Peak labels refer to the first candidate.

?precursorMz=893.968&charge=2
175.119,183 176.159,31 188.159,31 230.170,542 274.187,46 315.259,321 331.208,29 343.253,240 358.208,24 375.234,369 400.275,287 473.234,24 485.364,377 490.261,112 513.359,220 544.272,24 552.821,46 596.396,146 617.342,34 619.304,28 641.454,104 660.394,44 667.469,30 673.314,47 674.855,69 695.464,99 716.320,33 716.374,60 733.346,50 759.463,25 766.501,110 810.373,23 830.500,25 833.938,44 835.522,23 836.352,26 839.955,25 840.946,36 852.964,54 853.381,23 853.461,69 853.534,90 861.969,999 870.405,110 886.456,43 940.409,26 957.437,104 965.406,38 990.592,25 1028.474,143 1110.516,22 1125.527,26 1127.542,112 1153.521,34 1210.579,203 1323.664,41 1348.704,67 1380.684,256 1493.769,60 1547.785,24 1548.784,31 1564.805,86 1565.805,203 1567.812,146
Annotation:
- y1, 175.119
- y2, 274.187
- y3, 375.234
- y4, 490.261
- y5, 619.304
- y6, 733.346
- y7, 870.405
- y8, 957.437
- y9, 1028.474
- y10, 1127.542
- b1, 343.253
- b2, 400.275
- b3, 513.359
- b4, 660.394
- b5, 759.463
- b6, 830.500
- y3-NH3, 358.208
- y4-NH3, 473.234
- y6-NH3, 716.320
- y7-NH3, 853.381
- y8-NH3, 940.409
- y10-NH3, 1110.516
- y11-CH4SO, 1210.579
- y12-CH4SO, 1323.664
- y13-CH4SO, 1380.684
- b4-CH4SO, 596.396
- b5-CH4SO, 695.464
- b6-CH4SO, 766.501
- b7-CH4SO, 853.534
- b8-CH4SO, 990.592
- b11-CH4SO, 1348.704
- a1, 315.259
- a3, 485.364
- precursor-CH4SO 2+, 861.969
- cleaved tag, 230.170
Call: (+229.16)-IGIM(+15.99)VASHNEDTVR
Confidence in the match: 99%
Modifications: a TMT 6/10/11-plex tag on the N-terminus and oxidation on M4; Theoretical neutral mass: 1785.9246 Da; Explained intensity: 79%; Backbone bonds with an ion: 13 of 13; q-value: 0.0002; Source protein: Proline dehydrogenase 1, mitochondrial (slgA, Q04499); Location: 566-579; Taxon: Drosophila melanogaster; Precursor neutral mass: 1785.921 Da

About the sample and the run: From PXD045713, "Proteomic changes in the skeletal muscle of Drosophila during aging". The sample comes from Drosophila melanogaster. Conditions of this sample: run type: fraction series; strain: w1118; material: thorax (skeletal muscle), male; mixed conditions: age 1 week and 8 weeks; fraction: 2. The sample was digested using trypsin. The fragmentation method was HCD, and the measurements were made on Orbitrap Fusion.